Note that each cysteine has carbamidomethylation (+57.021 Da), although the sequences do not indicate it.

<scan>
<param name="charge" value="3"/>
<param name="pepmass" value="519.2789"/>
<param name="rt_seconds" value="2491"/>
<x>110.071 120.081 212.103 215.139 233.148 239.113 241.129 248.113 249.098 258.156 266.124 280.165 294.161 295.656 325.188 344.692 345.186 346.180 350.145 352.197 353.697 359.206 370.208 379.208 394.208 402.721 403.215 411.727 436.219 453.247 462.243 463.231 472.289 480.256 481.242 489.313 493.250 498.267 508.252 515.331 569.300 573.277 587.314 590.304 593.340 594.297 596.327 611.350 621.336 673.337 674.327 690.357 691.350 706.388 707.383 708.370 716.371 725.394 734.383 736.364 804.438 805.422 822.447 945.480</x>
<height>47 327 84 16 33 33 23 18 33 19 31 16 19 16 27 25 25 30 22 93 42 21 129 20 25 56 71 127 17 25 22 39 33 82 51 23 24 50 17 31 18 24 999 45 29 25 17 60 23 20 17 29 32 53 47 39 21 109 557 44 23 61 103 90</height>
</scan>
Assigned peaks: {"y2 +TL": 233.15, "y3 +H": 370.21, "y4 +Q": 498.27, "y5 +I": 611.35, "y6 +N": 725.39, "y7 +P": 822.45, "y7++": 411.73, "b2 +TR": 258.16, "b3 +T": 359.21, "b4 +L": 472.29, "b5 +D": 587.31, "b5++": 294.16, "b6 +F": 734.38, "b8 +PN": 945.48, "y2-H2O": 215.14, "y3-H2O": 352.20, "y4-H2O": 480.26, "y4-NH3": 481.24, "y5-H2O": 593.34, "y6-H2O": 707.38, "y6-NH3": 708.37, "y7-H2O": 804.44, "y7-NH3": 805.42, "y7-H2O++": 402.72, "y7-NH3++": 403.22, "b2-NH3": 241.13, "b5-H2O": 569.30, "b6-H2O": 716.37, "a6": 706.39, "internal PN": 212.10, "internal HT": 239.11, "internal QH": 266.12, "internal PNI": 325.19, "internal IQH": 379.21, "internal PNIQ": 453.25, "internal NIQH": 493.25, "internal PNIQH": 590.30, "internal PNIQHT": 691.35, "immonium H": 110.07, "immonium F": 120.08}
Proposed peptides:
1. TRTLDFPNIQHTL (0.99)
Monoisotopic mass: 1554.8154 Da | Precursor error: -0.4 ppm | Backbone bonds with an ion: 10 of 12 | Order not shown by the fragments: T1-R2, T12-L13

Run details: Experimental condition: run type: standard. Fragmentation: HCD. Origin: chemical peptide synthesis.